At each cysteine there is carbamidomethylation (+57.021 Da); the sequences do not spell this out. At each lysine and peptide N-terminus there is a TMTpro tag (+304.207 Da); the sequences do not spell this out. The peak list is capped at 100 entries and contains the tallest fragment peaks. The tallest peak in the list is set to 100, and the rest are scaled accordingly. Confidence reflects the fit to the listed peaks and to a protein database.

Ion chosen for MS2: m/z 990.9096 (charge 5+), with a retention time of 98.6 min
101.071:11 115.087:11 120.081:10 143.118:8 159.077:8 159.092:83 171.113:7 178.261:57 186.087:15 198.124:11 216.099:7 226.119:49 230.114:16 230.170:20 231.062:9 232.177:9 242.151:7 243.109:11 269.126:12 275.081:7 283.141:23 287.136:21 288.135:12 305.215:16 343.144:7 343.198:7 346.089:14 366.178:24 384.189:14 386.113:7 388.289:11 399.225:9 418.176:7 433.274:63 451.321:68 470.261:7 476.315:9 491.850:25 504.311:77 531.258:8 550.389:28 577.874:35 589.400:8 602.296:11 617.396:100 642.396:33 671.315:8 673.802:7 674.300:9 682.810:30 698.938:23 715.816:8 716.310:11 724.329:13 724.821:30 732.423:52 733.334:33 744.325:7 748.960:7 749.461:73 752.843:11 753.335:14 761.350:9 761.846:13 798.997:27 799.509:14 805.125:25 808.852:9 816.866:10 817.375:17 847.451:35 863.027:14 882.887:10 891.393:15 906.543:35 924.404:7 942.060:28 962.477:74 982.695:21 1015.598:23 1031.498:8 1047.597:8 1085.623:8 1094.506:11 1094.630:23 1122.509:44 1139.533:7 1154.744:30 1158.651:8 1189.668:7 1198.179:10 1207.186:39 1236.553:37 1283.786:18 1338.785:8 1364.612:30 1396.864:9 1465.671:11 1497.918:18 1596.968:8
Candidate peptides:
- QAIDDDCNQTGQMTAGLLDWPQGTFASQVTLEGDKVK [high, 99%]
Elemental formula: C195[13C]21H344N50[15N]6O71S2 | Calculated mass: 4949.4997 Da | Precursor mass error: +2.4 ppm | Intensity explained: 75% | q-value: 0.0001 | Stretches of unproven order: G11-W20, G23-T24, G33-D34
Marked peaks: 617.396 b3, 159.092 imm. W, 504.311 b2, 962.477 b6, 749.461 y8²⁺, 451.321 y1, 433.274 b1, 732.423 b4, 226.119 int PQ, 1122.509 b7, 1207.186 y17²⁺, 1236.553 b8, 577.874 y5²⁺, 906.543 y11²⁺, 847.451 b5, 642.396 y6²⁺, 1154.744 y5, 1364.612 b9, 550.389 y2, 942.060 y12²⁺, 798.997 y9²⁺, 491.850 y3²⁺, 805.125 y17³⁺, 1015.598 y13²⁺, 283.141 int PQG, 698.938 y7²⁺, 1094.630 y15²⁺, 982.695 y3, 287.136 int QTG, 1283.786 y6, 1497.918 y8, 305.215 intact tag, 230.114 int QT, 186.087 int GQ, 384.189 int PQGT, 863.027 y10²⁺, 346.089 int DDD, 269.126 int QTG-H2O, 101.071 imm. Q, 1465.671 b10, 198.124 int PQ-CO, 602.296 int PQGTFA, 243.109 int NQ, 120.081 imm. F, 1198.179 y17-H2O²⁺, 231.062 int DD, 399.225 int GLLD, 1396.864 y7, 476.315 a2, 159.077 int TG, 589.400 a3, 1085.623 y15-H2O²⁺, 1158.651 y16²⁺, 531.258 int PQGTF, 143.118 int GL-CO, 216.099 int SQ, 171.113 int GL, 418.176 int TGQM, 343.198 int TAGL, 275.081 int CN, 242.151 int AGL

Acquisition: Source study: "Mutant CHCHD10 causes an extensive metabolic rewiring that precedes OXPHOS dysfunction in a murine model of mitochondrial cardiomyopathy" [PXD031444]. Sample from Mus musculus. Sample conditions: material: heart. Protease for the digest: trypsin. Peptides were fragmented with HCD and the spectra were recorded on Orbitrap Fusion Lumos.